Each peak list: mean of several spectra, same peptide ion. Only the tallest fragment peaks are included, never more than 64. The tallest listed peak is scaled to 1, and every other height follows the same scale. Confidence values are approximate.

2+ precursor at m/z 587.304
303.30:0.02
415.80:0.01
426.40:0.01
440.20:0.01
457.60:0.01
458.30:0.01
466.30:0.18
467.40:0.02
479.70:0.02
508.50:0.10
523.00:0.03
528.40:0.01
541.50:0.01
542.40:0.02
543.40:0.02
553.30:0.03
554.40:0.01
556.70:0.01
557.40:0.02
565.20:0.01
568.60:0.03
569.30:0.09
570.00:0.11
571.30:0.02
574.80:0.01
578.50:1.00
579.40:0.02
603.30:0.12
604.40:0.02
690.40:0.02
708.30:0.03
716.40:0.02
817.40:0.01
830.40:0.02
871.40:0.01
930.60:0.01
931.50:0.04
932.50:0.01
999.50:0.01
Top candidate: EITNIHYQR (very high)
Calculated monoisotopic mass: 1172.5938 Da | Bonds covered: 6 of 8 | From protein: Contactin-1 (Cntn1, Q63198) | Protein's organism: Rattus norvegicus
Explained peaks: 466.30 [y3], 467.40 [y3 iso1], 523.00 [y8 2+], 553.30 [b5-H2O], 571.30 [b5], 578.50 [precursor-H2O 2+], 603.30 [y4], 604.40 [y4 iso1], 708.30 [b6], 716.40 [y5], 830.40 [y6], 931.50 [y7], 932.50 [y7 iso1]

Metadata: The sample was prepared from Rattus norvegicus. Fragmentation = CID. The fragment scans are low resolution (about ±0.5 m/z).